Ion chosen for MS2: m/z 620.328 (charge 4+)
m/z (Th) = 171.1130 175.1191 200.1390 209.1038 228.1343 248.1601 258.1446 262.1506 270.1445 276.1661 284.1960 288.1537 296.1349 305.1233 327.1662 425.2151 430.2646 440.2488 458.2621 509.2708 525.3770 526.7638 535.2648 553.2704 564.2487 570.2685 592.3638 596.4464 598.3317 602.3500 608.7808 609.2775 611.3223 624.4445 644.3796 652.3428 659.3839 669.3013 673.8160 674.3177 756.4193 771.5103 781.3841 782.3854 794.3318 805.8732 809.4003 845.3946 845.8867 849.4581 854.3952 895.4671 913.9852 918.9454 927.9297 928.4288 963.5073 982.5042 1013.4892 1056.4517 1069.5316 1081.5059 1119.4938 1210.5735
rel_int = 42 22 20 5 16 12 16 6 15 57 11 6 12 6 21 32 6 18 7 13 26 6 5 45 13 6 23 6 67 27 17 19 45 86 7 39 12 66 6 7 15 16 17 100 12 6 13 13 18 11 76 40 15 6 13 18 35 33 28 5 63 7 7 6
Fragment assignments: y1 = 175.1191; y2 = 262.1506; internal-LGL = 284.1960; y3 = 425.2151; b5 = 525.3770; y4-H2O = 535.2648; y4 = 553.2704; a6 = 596.4464; b6 = 624.4445; y5 = 652.3428; y10²⁺ = 673.8160; y10²⁺ iso1 = 674.3177; b13²⁺ = 756.4193; b7 = 771.5103; y6 = 781.3841; y12²⁺ = 805.8732; y13-H2O²⁺ = 845.3946; y13-NH3²⁺ = 845.8867; b14²⁺ = 849.4581; y13²⁺ = 854.3952; b15²⁺ = 913.9852; y14²⁺ = 927.9297; y14²⁺ iso1 = 928.4288; b16²⁺ = 963.5073; y8 = 1081.5059
What it could be:
- KLGLLVFPYTHQNWEVQYSR (very strong)
Formula: C117H172N30O30; Monoisotopic mass: 2477.2856 Da; Backbone bonds with an ion: 13 of 19; Protein match: Protein YIF1A (YIF1A, O95070); Species: Homo sapiens; Neutral mass: 2477.283 Da; Order taken from the database: K1-L5, Y9-T10, H11-Q12

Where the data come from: Derived from Homo sapiens. Sample details: strain: U2OS; treatment: hydroxyurea; time: 24 h; extract: His10-SUMO-2 conjugate purification (denaturing). Digestion: trypsin. Fragmented using HCD.